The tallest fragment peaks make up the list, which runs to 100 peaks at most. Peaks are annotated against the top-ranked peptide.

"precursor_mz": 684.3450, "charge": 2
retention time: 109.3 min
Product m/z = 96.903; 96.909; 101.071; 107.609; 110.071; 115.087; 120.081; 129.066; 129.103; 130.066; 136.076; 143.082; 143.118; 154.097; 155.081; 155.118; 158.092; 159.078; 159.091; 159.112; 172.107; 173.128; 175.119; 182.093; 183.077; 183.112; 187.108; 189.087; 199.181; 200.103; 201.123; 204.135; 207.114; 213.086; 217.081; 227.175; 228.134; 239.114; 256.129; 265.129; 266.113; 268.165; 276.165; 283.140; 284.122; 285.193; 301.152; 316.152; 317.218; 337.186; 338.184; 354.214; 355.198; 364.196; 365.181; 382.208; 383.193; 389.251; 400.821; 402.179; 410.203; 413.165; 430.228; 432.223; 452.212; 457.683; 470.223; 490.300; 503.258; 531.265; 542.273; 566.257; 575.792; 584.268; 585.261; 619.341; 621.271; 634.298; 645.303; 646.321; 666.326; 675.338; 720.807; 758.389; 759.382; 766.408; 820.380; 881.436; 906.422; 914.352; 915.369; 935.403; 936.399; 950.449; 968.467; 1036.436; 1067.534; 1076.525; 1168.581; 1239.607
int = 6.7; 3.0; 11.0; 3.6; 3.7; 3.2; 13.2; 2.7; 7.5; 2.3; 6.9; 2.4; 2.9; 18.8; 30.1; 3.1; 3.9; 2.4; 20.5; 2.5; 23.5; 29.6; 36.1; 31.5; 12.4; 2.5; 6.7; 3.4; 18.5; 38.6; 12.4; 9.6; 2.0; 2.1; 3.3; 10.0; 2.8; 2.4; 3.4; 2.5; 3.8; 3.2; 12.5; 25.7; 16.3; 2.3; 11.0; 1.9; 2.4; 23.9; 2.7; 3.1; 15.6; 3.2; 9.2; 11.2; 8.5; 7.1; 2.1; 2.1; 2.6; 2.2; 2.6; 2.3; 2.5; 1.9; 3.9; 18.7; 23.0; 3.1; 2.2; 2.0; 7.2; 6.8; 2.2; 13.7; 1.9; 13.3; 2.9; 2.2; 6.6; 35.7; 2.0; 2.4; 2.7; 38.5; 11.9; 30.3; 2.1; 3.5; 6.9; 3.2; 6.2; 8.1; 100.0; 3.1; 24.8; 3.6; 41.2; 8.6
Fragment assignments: 175.12: y1 +R, 276.17: y2 +T, 389.25: y3 +I, 490.30: y4 +T, 619.34: y5 +E, 766.41: y6 +F, 881.44: y7 +D, 968.47: y8 +S, 1067.53: y9 +V, 1168.58: y10 +T, 200.10: b2 +QA, 301.15: b3 +T, 158.09: y1-NH3, 950.45: y8-H2O, 575.79: y10-H2O++, 182.09: b2-H2O, 183.08: b2-NH3, 283.14: b3-H2O, 284.12: b3-NH3, 382.21: b4-H2O, 383.19: b4-NH3, 470.22: b5-NH3, 584.27: b6-H2O, 101.07: a1, 172.11: a2, 675.34: parent-H2O++, 159.11: internal VS-CO, 173.13: internal TV-CO, 183.11: internal TV-H2O, 187.11: internal VS, 201.12: internal TV, 120.08: imm F
Top hit: QATVSDFETITR
ID confidence: 99%
Not ruled out: none found
PTMs: none | Molecular formula: C58H94N16O22 | Monoisotopic mass: 1366.6729 Da | Error: +1.9 ppm | Share of listed intensity explained: 63% | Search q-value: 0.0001

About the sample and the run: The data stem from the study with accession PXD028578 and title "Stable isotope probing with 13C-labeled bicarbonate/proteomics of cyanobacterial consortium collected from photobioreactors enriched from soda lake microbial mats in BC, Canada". The sample: organism: cyanobacterial consortium (Candidatus Phormidium alkaliphilum with heterotrophic bacteria); material: cell pellet; treatment: 13C-bicarbonate (2% 13C); setting: stirred photobioreactor, 16:8 h light:dark. Proteolysis: trypsin. Acquisition: HCD on Q Exactive.